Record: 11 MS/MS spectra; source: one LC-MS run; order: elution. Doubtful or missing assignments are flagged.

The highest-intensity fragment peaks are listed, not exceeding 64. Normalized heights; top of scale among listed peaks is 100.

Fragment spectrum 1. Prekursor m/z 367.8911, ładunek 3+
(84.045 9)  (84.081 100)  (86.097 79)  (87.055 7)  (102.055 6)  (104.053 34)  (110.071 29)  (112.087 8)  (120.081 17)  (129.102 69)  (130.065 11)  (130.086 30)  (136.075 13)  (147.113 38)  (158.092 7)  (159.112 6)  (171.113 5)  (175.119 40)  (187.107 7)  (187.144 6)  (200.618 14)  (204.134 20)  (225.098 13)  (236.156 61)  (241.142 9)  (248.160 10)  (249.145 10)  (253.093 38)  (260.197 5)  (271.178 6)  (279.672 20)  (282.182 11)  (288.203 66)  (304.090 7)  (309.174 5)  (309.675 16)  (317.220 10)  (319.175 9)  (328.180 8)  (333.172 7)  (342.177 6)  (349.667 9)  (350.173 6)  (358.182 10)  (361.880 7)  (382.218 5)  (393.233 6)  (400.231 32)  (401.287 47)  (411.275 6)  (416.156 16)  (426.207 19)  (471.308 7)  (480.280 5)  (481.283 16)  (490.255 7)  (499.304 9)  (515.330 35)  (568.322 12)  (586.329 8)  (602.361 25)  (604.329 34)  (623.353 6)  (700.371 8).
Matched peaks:
y1 175.12
y2 288.20
y3 401.29
y4 515.33
y5 602.36
b3 400.23
b3++ 200.62
b4 499.30
b5 586.33
b6 700.37
y1-NH3 158.09
y2-NH3 271.18
b3-H2O 382.22
b4-H2O 481.28
b5-H2O 568.32
b6-NH3++ 342.18
precursor-NH3+++ 361.88
imm K-NH3 84.08
imm L/I 86.10
imm N 87.06
imm R-NH3 112.09
Top candidate: RKDVSNILR picked at isotope +1 (prob. 99%)
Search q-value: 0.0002

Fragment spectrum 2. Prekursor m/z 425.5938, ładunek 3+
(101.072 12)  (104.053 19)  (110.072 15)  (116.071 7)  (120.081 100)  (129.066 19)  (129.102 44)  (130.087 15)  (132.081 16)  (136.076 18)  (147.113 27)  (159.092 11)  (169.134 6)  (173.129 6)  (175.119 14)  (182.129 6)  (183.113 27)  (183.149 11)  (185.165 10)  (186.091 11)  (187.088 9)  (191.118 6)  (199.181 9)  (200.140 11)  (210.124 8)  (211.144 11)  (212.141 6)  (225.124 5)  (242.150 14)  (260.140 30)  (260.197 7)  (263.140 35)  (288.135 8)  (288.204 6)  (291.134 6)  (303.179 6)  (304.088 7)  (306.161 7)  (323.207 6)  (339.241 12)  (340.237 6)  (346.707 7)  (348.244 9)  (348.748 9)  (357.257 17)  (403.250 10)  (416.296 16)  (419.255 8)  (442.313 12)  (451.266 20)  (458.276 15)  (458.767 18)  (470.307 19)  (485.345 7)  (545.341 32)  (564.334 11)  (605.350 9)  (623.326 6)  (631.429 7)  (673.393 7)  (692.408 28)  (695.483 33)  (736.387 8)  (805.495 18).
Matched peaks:
y1 147.11
y3 416.30
y4 545.34
y5 692.41
y5++ 346.71
y6 805.50
y6++ 403.25
b9++ 564.33
y1-H2O 129.10
y1-NH3 130.09
y7-H2O++ 458.28
y7-NH3++ 458.77
b2-H2O 210.12
b3-H2O 323.21
b4-H2O 451.27
a1 101.07
a2 200.14
precursor-H2O+++ 419.26
imm F 120.08
Top candidate: QVIQLFELRK picked at isotope +1 (prob. 98%)
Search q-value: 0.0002

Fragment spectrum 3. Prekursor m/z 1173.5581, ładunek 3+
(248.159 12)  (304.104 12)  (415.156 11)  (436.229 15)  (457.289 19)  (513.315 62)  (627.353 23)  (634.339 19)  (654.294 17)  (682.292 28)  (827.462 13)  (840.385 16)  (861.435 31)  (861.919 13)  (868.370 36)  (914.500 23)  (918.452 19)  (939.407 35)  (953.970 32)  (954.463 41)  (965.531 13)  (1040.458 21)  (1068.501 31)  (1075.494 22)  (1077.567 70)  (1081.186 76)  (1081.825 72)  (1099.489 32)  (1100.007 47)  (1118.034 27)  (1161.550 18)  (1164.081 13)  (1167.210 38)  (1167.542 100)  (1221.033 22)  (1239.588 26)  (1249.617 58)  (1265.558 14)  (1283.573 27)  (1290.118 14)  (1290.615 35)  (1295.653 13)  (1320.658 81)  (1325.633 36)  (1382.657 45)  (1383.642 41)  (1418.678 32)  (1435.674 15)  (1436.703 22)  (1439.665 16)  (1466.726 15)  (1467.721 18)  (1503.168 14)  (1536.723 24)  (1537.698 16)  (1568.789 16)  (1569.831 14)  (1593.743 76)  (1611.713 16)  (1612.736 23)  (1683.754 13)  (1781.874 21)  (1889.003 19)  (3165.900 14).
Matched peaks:
y4 513.32
y5 627.35
y7 827.46
y8 914.50
y9 1077.57
y11 1249.62
y12 1320.66
y13 1435.67
y14 1536.72
y15 1593.74
y16++ 861.44
y17++ 918.45
y18++ 953.97
y21++ 1068.50
y22++ 1118.03
y25++ 1239.59
y26++ 1290.12
y27++ 1325.63
y28++ 1418.68
b6 682.29
b7 868.37
b8 939.41
b9 1040.46
b12 1283.57
b13 1382.66
b14 1439.67
b16 1611.71
b22++ 1099.49
b25++ 1221.03
b30++ 1503.17
y32-NH3++ 1612.74
b12-H2O 1265.56
a6 654.29
precursor-H2O+++ 1167.21
precursor-NH3+++ 1167.54
y26++ isotope 1290.62
Top candidate: FEGPNHWATGSVVGGDANKGTDAGDYSSLNPIQR picked at isotope +1 (prob. 99%)
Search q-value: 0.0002

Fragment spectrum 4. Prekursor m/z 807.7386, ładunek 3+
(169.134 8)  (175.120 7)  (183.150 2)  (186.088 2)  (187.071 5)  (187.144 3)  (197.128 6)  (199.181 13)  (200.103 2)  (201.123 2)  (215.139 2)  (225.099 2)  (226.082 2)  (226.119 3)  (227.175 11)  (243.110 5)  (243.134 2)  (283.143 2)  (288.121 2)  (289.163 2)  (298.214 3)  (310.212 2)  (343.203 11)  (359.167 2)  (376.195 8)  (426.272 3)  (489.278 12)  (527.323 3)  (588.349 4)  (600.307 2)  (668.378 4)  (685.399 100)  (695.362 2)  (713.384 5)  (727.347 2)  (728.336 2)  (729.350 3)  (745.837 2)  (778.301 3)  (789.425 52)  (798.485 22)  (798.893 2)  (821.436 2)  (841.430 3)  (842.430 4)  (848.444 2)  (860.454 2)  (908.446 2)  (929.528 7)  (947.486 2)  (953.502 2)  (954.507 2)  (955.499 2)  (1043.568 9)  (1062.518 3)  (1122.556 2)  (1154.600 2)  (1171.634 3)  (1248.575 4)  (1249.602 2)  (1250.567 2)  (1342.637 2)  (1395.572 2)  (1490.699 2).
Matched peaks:
y1 175.12
y2 289.16
y3 376.20
y4 489.28
y5 588.35
y6 685.40
y6++ 343.20
y7 798.49
y8 929.53
y9 1043.57
y10 1171.63
b2 227.18
b3 298.21
b4 426.27
b5 527.32
b7 713.38
b8 860.45
b9 947.49
b10 1062.52
b12 1248.58
y3-NH3 359.17
y6-NH3 668.38
y10-NH3 1154.60
a2 199.18
internal-PV-CO 169.13
internal-GE 187.07
internal-PV 197.13
internal-AQ 200.10
internal-LS 201.12
internal-QN 243.11
internal-TGE 288.12
internal-LPV 310.21
Top candidate: IIAQTGEFSDGEQNMLPVLSNR picked at isotope +2 (prob. 99%)
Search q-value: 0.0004

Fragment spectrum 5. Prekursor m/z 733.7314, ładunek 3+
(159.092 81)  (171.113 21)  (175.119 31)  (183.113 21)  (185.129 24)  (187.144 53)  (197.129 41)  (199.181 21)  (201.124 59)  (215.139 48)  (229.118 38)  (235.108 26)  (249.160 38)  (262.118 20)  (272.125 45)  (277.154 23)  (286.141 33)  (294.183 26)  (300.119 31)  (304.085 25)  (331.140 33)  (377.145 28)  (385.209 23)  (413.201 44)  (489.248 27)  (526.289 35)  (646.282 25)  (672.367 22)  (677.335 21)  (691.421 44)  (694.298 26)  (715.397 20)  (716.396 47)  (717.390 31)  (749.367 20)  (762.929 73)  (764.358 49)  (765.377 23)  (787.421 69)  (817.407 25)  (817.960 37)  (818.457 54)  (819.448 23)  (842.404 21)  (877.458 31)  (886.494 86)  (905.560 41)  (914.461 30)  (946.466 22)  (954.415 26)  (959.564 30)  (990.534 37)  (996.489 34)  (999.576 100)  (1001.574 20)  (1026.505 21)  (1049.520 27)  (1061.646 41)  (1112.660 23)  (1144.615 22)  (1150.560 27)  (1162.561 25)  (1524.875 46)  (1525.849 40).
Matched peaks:
y5 489.25
y7 716.40
y8 787.42
y9 886.49
y10 999.58
y11 1112.66
y15 1524.88
y15++ 762.93
b2 215.14
y16-H2O++ 817.96
y16-NH3++ 818.46
b2-H2O 197.13
a2 187.14
internal-PSD 300.12
internal-SGW 331.14
internal-PSDL 413.20
internal-PSDLI 526.29
imm W 159.09
Top candidate: LTSGWQPSDLIIVAARPGMGK picked at isotope +2 (prob. 85%)
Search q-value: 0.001

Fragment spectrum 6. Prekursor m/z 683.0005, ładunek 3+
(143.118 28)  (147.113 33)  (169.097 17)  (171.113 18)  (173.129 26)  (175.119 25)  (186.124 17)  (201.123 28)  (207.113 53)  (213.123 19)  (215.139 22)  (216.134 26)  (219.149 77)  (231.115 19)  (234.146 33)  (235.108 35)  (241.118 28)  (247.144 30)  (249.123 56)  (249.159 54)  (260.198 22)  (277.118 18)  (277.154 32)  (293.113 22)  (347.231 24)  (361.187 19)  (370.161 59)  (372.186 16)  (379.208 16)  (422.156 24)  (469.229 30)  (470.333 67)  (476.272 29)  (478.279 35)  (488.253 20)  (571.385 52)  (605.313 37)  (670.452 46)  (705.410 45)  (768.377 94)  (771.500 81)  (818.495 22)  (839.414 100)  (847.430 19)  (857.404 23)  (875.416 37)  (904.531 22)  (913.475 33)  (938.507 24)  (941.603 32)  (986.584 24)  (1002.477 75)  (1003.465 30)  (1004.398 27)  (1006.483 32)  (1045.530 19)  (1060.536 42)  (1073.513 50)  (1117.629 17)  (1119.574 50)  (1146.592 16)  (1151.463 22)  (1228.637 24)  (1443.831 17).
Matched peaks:
y1 147.11
y2 234.15
y3 347.23
y4 476.27
y5 605.31
y6 768.38
y7 839.41
y8 1002.48
y9 1073.51
b2 277.15
b7 875.42
b9 1045.53
y2-H2O 216.13
b4-H2O 488.25
b7-H2O 857.40
a2 249.16
internal-PE(me)E 370.16
internal-YEE 422.16
internal-PE(me)EV 469.23
Top candidate: LYTQPE(me)EVAYAYEELSK (prob. 45%); else LYTQPEE(me)VAYAYEELSK (prob. 45%)

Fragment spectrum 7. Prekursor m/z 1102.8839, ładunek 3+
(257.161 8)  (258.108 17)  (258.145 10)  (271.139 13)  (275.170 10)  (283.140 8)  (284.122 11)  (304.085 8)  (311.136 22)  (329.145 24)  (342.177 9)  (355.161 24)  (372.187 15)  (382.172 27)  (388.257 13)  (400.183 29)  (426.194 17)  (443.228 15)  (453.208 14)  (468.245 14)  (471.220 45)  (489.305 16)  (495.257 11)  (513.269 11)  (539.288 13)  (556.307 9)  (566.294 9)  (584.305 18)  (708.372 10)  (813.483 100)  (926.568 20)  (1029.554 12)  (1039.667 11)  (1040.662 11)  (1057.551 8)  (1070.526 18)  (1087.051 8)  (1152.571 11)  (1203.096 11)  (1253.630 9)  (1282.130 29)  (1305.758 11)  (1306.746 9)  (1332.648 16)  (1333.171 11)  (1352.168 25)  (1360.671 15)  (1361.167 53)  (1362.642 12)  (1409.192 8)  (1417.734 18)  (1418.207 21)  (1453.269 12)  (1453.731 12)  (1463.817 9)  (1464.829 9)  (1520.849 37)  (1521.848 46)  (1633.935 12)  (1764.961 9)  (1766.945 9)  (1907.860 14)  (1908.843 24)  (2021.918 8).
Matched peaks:
y2 275.17
y3 388.26
y4 489.31
y7 813.48
y8 926.57
y9 1039.67
y11 1305.76
y13 1463.82
y14 1520.85
y15 1633.94
y16 1764.96
y25++ 1360.67
b4 329.15
b5 400.18
b6 471.22
b7 584.31
y2-H2O 257.16
y2-NH3 258.15
y25-NH3++ 1352.17
b4-H2O 311.14
b5-H2O 382.17
b6-H2O 453.21
b7-H2O 566.29
a5 372.19
a6 443.23
a7 556.31
internal-AEG 258.11
y9 isotope 1040.66
y25++ isotope 1361.17
y13 isotope 1464.83
y14 isotope 1521.85
Top candidate: AAEGAALGTGTTMDYEMIGGTHELLPNLTLQK picked at isotope +3 (prob. 90%)
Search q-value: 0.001

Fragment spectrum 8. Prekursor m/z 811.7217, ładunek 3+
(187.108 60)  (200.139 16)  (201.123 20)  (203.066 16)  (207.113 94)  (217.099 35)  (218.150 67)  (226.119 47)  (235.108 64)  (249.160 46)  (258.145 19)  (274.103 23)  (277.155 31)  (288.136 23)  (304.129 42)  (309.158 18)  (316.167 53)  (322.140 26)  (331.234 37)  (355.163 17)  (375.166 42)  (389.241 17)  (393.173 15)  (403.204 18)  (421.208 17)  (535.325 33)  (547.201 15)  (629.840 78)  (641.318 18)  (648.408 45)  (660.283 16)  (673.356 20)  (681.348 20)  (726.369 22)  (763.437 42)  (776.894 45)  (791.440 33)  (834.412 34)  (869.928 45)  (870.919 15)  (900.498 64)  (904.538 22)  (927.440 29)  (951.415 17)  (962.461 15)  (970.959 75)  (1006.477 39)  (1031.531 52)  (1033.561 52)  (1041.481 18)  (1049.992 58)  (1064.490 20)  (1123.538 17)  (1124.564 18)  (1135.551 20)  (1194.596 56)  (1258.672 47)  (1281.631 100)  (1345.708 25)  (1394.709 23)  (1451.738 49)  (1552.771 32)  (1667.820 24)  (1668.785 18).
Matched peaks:
y2 218.15
y3 331.23
y5 535.33
y6 648.41
y7 763.44
y8 900.50
y9 1031.53
y10 1194.60
y11 1281.63
y11++ 641.32
y12 1394.71
y13 1451.74
y13++ 726.37
y14 1552.77
y14++ 776.89
y15 1667.82
y15++ 834.41
y16++ 869.93
y17++ 927.44
y18++ 970.96
y19++ 1006.48
y20++ 1049.99
y21++ 1123.54
b2 187.11
b4 421.21
y2-H2O 200.14
y2-NH3 201.12
y20-NH3++ 1041.48
b3-H2O 316.17
internal-SD 203.07
internal-SF-CO 207.11
internal-SF-H2O 217.10
internal-SF 235.11
internal-GLS 258.15
internal-ASD 274.10
internal-SFS-H2O 304.13
internal-SFS 322.14
internal-YMHD 547.20
Top candidate: VSFSASDADTGLSYMHDLGFIAK picked at isotope +1 (prob. 99%)
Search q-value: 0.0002

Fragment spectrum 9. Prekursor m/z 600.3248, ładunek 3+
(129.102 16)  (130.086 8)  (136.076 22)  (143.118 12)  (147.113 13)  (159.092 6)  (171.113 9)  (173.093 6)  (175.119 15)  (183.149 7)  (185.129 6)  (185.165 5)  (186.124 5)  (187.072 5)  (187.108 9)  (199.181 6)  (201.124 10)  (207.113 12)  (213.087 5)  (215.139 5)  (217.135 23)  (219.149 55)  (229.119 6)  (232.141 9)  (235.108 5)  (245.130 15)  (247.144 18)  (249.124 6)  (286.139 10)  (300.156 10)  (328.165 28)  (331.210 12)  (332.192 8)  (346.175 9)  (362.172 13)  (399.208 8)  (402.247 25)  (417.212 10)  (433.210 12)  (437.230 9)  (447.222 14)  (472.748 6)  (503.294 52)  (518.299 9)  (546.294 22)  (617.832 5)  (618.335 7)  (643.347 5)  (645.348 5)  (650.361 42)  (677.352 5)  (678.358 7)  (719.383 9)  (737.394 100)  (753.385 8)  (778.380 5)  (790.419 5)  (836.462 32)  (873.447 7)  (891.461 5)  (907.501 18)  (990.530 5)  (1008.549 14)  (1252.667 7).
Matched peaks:
y1 175.12
y2 232.14
y3 331.21
y4 402.25
y5 503.29
y6 650.36
y7 737.39
y8 836.46
y9 907.50
y10 1008.55
y12 1252.67
b2 247.14
b3 362.17
b4 433.21
b5 546.29
b6 643.35
b7 790.42
b8 891.46
y7-H2O 719.38
y10-H2O 990.53
y12-H2O++ 617.83
b8-H2O 873.45
a2 219.15
a5 518.30
internal-AV-CO 143.12
internal-AV 171.11
internal-TA 173.09
internal-AL 185.13
internal-DA 187.07
internal-VS 187.11
internal-SF-CO 207.11
internal-PF-CO 217.14
internal-SF 235.11
internal-PF 245.13
internal-FT 249.12
internal-VDA 286.14
internal-DAL 300.16
internal-PFT-H2O 328.17
internal-PFT 346.18
internal-PFTA 417.21
y12-H2O++ isotope 618.34
Top candidate: FVDALPFTAVSFTAVGR picked at isotope +1 (prob. 99%)
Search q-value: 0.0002

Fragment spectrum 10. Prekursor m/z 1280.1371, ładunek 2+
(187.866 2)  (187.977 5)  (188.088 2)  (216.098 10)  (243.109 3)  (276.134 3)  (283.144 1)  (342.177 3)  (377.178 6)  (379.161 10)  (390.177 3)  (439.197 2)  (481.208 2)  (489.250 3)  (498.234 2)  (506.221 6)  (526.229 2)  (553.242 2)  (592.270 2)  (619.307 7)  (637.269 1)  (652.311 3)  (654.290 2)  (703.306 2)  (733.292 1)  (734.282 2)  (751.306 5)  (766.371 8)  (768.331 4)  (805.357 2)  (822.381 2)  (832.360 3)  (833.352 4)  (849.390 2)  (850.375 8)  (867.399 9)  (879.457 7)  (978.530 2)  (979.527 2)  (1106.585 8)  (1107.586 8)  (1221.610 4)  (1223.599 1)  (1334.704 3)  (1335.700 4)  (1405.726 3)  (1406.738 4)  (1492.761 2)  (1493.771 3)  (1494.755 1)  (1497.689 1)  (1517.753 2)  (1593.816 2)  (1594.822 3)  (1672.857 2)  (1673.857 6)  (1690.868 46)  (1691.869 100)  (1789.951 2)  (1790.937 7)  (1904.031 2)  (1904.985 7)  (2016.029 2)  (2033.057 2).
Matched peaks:
y3 377.18
y4 506.22
y5 619.31
y6 766.37
y7 879.46
y8 978.53
y9 1106.59
y10 1221.61
y11 1334.70
y12 1405.73
y13 1492.76
y14 1593.82
y15 1690.87
y16 1789.95
b2 216.10
b3 379.16
b4 526.23
b5 654.29
b6 768.33
b7 867.40
y15-H2O 1672.86
b5-NH3 637.27
b6-NH3 751.31
b7-H2O 849.39
b7-NH3 850.38
a4 498.23
internal-QN 243.11
internal-FQ 276.13
internal-QNV 342.18
internal-FQN 390.18
internal-YFQ 439.20
internal-FQNV 489.25
internal-NYFQ 553.24
y8 isotope 979.53
y9 isotope 1107.59
y11 isotope 1335.70
y12 isotope 1406.74
y13 isotope 1493.77
y14 isotope 1594.82
y15-H2O isotope 1673.86
y15 isotope 1691.87
Top candidate: TNYFQNVPTSALDQVLFLESDR picked at isotope +2 (prob. 99%)
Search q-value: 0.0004

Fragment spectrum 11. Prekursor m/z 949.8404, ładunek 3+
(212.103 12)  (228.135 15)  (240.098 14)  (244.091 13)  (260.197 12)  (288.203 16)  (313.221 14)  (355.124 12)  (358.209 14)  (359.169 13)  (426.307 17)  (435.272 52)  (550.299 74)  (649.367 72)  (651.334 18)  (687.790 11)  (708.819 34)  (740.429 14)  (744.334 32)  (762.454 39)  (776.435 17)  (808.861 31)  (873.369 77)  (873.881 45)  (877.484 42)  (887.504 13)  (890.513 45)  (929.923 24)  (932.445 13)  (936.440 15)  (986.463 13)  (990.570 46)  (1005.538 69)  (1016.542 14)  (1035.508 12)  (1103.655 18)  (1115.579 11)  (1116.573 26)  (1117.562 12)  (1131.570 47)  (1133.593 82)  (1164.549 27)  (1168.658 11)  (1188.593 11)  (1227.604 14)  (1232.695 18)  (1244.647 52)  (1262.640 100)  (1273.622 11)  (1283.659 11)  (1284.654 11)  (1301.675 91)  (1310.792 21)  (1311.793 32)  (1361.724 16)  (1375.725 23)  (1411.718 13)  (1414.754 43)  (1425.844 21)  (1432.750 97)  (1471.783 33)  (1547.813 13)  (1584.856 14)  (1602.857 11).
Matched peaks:
y2 288.20
y3 435.27
y4 550.30
y5 649.37
y6 762.45
y7 890.51
y8 1005.54
y9 1133.59
y10 1262.64
y11 1375.73
y12 1432.75
y14 1602.86
b3 313.22
b4 426.31
b7 740.43
b8 887.50
b9 1016.54
b10 1131.57
b11 1244.65
b12 1301.68
b12++ 651.33
b13 1414.75
b14 1471.78
b15 1584.86
y9-H2O 1115.58
y9-NH3 1116.57
b12-H2O 1283.66
b12-NH3 1284.65
internal-GIG 228.14
Top candidate: KAILGEQFEDLGIGIEQDQIVDFLR picked at isotope +1 (prob. 99%)
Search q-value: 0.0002

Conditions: Source organism: Maribacter sp. MAR_2009_72. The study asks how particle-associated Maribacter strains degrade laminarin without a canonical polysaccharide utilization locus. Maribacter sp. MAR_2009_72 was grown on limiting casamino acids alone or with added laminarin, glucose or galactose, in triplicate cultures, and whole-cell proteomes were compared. Recorded for this sample: strain: MAR_2009_72 (DSM 29384); material: cells; medium: HaHa_100V with 0.3 g/L casamino acids; treatment: galactose; dose: 2 g/L; time: harvest at OD600 0.25. Digestion: trypsin. Data were collected with HCD fragmentation on Q Exactive HF.